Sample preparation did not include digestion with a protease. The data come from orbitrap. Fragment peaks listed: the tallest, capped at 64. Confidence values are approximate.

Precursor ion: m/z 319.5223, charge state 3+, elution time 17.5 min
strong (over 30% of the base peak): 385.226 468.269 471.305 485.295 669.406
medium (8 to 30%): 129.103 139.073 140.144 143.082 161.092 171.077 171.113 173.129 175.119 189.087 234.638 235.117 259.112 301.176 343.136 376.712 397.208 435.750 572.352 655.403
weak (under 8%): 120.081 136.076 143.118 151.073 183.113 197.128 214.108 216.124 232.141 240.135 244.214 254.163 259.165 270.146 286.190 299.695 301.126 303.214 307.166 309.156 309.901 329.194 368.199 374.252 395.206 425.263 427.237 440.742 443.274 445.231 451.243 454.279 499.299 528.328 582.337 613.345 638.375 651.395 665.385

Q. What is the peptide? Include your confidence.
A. {"STVPTPAKR": "confident"}

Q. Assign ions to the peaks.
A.
m/z 471.305: y4
m/z 669.406: y6
m/z 175.119: y1
m/z 572.352: y5
m/z 161.092: a2
m/z 171.077: b2-H2O
m/z 189.087: b2
m/z 374.252: y3
m/z 454.279: y4-NH3
m/z 286.190: y2-NH3
m/z 270.146: b3-H2O
m/z 303.214: y2
m/z 651.395: y6-H2O

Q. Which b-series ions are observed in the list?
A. b2.

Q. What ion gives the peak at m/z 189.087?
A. Ion b2 is the peak at m/z 189.087: the first 2 residues (ST), charge 1+.

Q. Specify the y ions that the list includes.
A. y1, y2, y3, y4, y5 and y6.

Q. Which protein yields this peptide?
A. Neuroepithelial cell-transforming gene 1 protein (NET1, Q7Z628), residues 142 to 150.